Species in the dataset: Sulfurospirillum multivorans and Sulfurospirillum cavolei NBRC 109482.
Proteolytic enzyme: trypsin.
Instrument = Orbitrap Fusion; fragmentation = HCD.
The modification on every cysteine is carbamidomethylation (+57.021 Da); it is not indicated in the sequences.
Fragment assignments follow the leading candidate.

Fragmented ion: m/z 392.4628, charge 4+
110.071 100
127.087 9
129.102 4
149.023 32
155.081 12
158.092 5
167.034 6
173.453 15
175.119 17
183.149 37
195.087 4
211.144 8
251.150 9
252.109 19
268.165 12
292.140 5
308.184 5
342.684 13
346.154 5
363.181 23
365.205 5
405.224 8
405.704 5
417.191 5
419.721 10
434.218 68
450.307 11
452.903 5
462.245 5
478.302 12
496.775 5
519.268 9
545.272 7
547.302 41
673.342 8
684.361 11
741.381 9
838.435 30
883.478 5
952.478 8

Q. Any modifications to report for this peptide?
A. No, nothing to report.

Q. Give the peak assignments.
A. 175.119 [y1 +R], 363.181 [y3 +GM], 434.218 [y4 +A], 547.302 [y5 +L], 684.361 [y6 +H], 342.684 [y6²⁺], 741.381 [y7 +G], 838.435 [y8 +P], 419.721 [y8²⁺], 952.478 [y9 +N], 545.272 [y10²⁺ +H], 452.903 [y13³⁺ +GPL], 211.144 [b2 +PL], 268.165 [b3 +G], 478.302 [b5 +PL], 308.184 [b6²⁺ +H], 365.205 [b7²⁺ +N], 883.478 [b9 +PG], 158.092 [y1-NH3], 346.154 [y3-NH3], 417.191 [y4-NH3], 183.149 [a2], 450.307 [a5], 127.087 [int(GP-CO)], 155.081 [int(GP)], 195.087 [int(GH)], 251.150 [int(LH)], 252.109 [int(HN)], 292.140 [int(PGH)], 405.224 [int(GPLH)], 462.245 [int(PLHN)], 110.071 [H immonium]

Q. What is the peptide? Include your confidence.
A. PLGPLHNPGHLAGMR
Estimated confidence: 99%
Could also be: none

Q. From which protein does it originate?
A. Acetate kinase (ackA, A0AA86ALM5, Sulfurospirillum multivorans), residues 120 to 134.

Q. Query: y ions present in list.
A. y1, y3, y4, y5, y6, y7, y8, y9, y10 and y13.